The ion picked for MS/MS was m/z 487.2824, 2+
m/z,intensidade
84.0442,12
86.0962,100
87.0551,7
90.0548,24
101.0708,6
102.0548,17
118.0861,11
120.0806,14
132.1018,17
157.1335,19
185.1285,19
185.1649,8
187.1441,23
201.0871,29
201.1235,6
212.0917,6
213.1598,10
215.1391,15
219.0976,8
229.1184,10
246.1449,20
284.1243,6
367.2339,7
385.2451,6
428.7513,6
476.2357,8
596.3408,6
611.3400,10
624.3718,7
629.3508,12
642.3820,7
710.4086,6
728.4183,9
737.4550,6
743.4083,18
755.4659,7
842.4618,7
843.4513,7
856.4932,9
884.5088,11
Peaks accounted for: 90.0548 y1 +A | 219.0976 y2 +E | 476.2357 y5 +SGL | 185.1285 b2 +AL | 385.2451 b4 +LS | 642.3820 b7 +LSG | 755.4659 b8 +L | 884.5088 b9 +E | 201.0871 y2-H2O | 367.2339 b4-H2O | 624.3718 b7-H2O | 737.4550 b8-H2O | 157.1335 a2 | 201.1235 int. LS | 84.0442 immonium E-H2O | 86.0962 immonium L/I | 102.0548 immonium E
Ranked matches:
  ALLSLSGLEA (near certain)
Molecular formula: C43H76N10O15 | Monoisotopic mass: 972.5492 Da | Explained intensity: 55% | Cleavages seen: 6 of 9 | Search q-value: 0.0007 | Organism: Homo sapiens | Order not shown by the fragments: A1-L2, L3-S4, S6-G7

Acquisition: The sample material stems from Homo sapiens. The sample: run type: fraction series; strain: SK-N-MC expressing HLA-A*02:01; material: cells; health: Ewing sarcoma; treatment: interferon gamma; dose: 100 IU/mL; time: 24 h; extract: HLA class I peptides (bb7.2 immunoprecipitation); fraction: 9. Data were acquired on peptides that had not been treated with a protease. Acquisition details: instrument Orbitrap Fusion, fragmentation HCD.